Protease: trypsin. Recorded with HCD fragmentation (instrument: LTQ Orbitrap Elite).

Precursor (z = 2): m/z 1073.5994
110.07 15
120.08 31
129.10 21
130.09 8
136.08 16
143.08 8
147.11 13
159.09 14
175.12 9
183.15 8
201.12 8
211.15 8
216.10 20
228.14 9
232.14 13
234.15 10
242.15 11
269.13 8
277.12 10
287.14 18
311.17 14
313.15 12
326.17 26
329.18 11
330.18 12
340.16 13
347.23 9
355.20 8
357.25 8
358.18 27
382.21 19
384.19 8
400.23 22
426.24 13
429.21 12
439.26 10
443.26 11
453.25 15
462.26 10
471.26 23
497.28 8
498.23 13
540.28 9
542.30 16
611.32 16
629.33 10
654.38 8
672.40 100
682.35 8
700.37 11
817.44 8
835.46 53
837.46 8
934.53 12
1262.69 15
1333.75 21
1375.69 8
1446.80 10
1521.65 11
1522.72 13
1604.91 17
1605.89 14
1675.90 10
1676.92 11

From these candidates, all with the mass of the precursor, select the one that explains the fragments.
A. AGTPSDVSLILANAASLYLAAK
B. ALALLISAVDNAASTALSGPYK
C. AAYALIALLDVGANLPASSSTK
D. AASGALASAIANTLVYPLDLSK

Candidate D.

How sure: 0.99
Assignments:
  129.10 y1-H2O
  130.09 y1-NH3
  136.08 Imm-Y
  143.08 b2
  147.11 y1
  183.15 internal PL-CO
  201.12 internal LS
  211.15 internal PL
  216.10 internal NT
  234.15 y2
  242.15 internal GAL
  269.13 b4-H2O
  287.14 b4
  311.17 internal NTL-H2O
  326.17 internal PLD
  329.18 internal NTL
  330.18 a5
  340.16 b5-H2O
  347.23 y3
  358.18 b5
  400.23 internal IANT
  439.26 internal PLDL
  443.26 a6
  453.25 b6-H2O
  462.26 y4
  471.26 b6
  542.30 b7
  611.32 b8-H2O
  629.33 b8
  654.38 y6-H2O
  672.40 y6
  682.35 b9-H2O
  700.37 b9
  817.44 y7-H2O
  835.46 y7
  934.53 y8
  1333.75 y12
  1604.91 y15